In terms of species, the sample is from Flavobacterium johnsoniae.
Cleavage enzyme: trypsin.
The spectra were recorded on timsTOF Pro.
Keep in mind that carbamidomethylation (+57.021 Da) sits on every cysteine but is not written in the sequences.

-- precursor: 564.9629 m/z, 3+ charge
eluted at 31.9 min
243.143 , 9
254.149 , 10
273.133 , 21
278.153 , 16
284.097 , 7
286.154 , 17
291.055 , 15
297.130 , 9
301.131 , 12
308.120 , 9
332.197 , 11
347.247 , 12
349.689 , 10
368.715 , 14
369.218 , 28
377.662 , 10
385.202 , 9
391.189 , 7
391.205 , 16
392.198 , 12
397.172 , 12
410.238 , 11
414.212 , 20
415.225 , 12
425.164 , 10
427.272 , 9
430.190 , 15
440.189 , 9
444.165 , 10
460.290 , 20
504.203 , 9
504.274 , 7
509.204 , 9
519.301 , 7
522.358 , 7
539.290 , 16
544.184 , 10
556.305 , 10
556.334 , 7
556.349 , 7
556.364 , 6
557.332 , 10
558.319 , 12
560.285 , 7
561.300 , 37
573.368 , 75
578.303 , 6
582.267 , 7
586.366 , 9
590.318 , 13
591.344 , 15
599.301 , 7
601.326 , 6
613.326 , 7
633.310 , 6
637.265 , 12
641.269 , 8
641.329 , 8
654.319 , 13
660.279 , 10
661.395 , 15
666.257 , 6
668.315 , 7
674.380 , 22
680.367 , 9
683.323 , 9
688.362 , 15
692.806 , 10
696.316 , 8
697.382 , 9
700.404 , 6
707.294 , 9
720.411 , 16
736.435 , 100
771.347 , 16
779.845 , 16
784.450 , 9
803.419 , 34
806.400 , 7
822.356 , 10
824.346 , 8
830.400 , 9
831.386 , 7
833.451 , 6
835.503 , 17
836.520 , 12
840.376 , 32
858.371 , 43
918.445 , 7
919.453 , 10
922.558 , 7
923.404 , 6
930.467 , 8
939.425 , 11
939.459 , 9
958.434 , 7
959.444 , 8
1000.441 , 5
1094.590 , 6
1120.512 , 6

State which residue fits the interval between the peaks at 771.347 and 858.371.
The gap is 87.024, which matches serine (S), residue mass 87.032.

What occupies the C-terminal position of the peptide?
That is lysine (K).

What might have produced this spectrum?
YHLGQDGSVYLNKAK
Estimated confidence: 99%
Alternatives: -

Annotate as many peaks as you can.
460.290 [y4]; 573.368 [y5]; 736.435 [y6]; 368.715 [y6^2]; 835.503 [y7]; 1094.590 [y10]; 301.131 [b2]; 414.212 [b3]; 599.301 [b5]; 771.347 [b7]; 858.371 [b8]; 1120.512 [b10]; 556.349 [y5-NH3]; 539.290 [y10-NH3^2]; 688.362 [y13-NH3^2]; 582.267 [b5-NH3]; 696.316 [b6-H2O]; 377.662 [b7-NH3^2]; 840.376 [b8-H2O]; 939.425 [b9-H2O]; 273.133 [a2]

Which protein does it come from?
Starch-binding associating with outer membrane (SAMN05444388_102377, A0A1M5J402), residues 231 to 245.

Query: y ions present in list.
y4, y5, y6, y7 and y10.